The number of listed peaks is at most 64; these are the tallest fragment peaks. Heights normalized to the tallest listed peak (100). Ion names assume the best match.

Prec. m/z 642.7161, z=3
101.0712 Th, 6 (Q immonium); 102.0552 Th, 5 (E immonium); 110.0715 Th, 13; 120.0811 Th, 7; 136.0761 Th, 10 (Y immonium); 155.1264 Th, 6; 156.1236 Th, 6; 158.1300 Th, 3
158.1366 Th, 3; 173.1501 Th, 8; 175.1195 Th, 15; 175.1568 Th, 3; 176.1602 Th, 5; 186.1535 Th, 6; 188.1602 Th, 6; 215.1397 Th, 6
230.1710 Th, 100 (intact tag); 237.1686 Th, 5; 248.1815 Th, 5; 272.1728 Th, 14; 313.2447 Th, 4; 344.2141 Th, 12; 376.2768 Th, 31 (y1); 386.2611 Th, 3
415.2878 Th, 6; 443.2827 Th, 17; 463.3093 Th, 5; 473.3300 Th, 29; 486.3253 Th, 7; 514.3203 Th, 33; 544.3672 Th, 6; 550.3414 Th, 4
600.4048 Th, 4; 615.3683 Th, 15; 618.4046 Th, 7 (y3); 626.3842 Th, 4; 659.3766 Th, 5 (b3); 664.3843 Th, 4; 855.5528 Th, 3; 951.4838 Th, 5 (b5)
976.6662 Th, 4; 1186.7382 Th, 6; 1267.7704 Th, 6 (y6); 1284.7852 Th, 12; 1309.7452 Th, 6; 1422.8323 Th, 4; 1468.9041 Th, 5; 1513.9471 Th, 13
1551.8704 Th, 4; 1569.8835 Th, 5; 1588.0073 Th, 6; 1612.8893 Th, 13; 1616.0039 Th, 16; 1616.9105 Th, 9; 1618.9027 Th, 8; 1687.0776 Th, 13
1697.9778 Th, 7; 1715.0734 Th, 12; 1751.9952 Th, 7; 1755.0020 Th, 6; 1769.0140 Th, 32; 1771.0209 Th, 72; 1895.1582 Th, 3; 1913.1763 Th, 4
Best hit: [Acetyl]-MQK[TMT6plex]YEK[TMT6plex]LEK[TMT6plex]
Match probability: 90%
PTMs: acetylation on the N-terminus, a TMT 6/10/11-plex tag on K3, a TMT 6/10/11-plex tag on K6 and a TMT 6/10/11-plex tag on K9
Monoisotopic mass: 1925.1265 Da
Precursor mass error: +0.0 ppm
Backbone bonds with an ion: 4 of 8
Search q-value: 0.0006
Source protein: Cyclin-dependent kinase 5 (CDK5, Q00535)
Position in protein: 1-9

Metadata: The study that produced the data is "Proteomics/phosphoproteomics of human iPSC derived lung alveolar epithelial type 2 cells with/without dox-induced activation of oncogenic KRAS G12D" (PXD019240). The sample derives from Homo sapiens. Sample details: strain: iPSC line with NKX2-1 GFP and SFTPC tdTomato reporters; material: iPSC-derived alveolar epithelial type 2 cells; genotype: doxycycline-inducible KRAS G12D in AAVS1; extract: whole proteome; tmt mix: doxycycline vs vehicle. Cleaved with trypsin. Tandem mass spectra were obtained on Q Exactive HF-X. Fragment m/z values are singly charged equivalents where a charge could be assigned, and as recorded otherwise.